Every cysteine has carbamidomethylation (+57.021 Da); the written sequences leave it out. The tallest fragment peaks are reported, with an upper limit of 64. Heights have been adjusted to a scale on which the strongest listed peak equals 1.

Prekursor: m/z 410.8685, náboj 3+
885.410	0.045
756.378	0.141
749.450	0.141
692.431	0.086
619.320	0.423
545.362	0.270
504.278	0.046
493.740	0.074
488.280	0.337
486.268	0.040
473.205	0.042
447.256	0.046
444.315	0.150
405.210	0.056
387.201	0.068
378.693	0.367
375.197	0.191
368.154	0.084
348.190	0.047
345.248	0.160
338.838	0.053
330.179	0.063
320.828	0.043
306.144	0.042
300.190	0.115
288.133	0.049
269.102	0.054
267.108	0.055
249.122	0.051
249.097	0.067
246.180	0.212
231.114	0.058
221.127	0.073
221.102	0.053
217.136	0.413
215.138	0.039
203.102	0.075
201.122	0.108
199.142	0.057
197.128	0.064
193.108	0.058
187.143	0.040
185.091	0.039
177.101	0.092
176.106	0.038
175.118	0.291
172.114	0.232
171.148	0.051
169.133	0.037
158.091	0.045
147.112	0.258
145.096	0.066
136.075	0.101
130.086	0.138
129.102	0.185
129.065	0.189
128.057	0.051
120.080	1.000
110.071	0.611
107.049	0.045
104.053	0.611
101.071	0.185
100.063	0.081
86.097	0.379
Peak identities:
* 175.118 = y1
* 375.197 = y3
* 488.280 = y4
* 619.320 = y5
* 756.378 = y6
* 378.693 = y6 2+
* 493.740 = y8 2+
* 158.091 = y1-NH3
* 217.136 = a2
* 187.143 = int. LT-CO
* 197.128 = int. LT-H2O
* 215.138 = int. LT
* 249.097 = int. EH-H2O
* 267.108 = int. EH
* 368.154 = int. TEH
* 86.097 = imm. L/I
* 104.053 = imm. M
* 110.071 = imm. H
Assignment: MLTEHMIAER (99%)
Calculated monoisotopic mass: 1229.5897 Da
Precursor mass error: -4.9 ppm
Matched intensity: 45%
Bonds covered: 6 of 9
Protein match: DUF465 domain-containing protein (NITMOv2_1470, A0A0K2GBD3)
Protein's organism: Nitrospira moscoviensis
Residues the ladder does not order: M1-L2, T3-E4, A8-E9

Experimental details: The sample was sourced from Nitrospira moscoviensis. Digest: trypsin. Instrument for these spectra: Q Exactive.